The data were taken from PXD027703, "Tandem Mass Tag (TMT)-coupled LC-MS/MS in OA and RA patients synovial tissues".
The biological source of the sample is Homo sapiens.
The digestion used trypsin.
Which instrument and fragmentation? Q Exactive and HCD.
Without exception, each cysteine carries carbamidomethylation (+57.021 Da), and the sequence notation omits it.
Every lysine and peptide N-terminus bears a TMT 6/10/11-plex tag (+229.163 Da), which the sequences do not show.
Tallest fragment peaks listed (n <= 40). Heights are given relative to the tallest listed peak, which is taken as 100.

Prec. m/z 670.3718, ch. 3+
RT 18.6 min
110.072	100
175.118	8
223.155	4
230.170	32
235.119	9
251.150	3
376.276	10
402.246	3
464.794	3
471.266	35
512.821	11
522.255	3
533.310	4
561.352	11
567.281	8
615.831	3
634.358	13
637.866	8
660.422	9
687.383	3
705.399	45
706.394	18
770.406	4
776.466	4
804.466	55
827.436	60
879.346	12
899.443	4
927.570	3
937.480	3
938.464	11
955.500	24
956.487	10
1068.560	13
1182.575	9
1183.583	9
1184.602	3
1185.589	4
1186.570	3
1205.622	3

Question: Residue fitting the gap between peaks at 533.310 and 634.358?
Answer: The two peaks differ by 101.048; this matches threonine (T), residue mass 101.048.

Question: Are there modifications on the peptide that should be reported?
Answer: None to report.

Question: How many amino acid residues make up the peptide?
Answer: Length: 16 residues.

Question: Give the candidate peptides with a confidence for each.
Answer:
1. TTTTAVHIQPAQEQVR, high, 99%

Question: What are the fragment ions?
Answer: 110.072 H immonium; 827.436 y7; 804.466 b6; 705.399 b5; 471.266 b7^2; 230.170 whole tag; 955.500 y8; 634.358 b4; 938.464 y8-17; 175.118 y1; 223.155 HI-28 internal; 533.310 b3; 776.466 a6; 687.383 b5-18; 402.246 y3; 937.480 y8-18; 1205.622 y10; 251.150 HI internal

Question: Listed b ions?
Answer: b3, b4, b5, b6 and b7.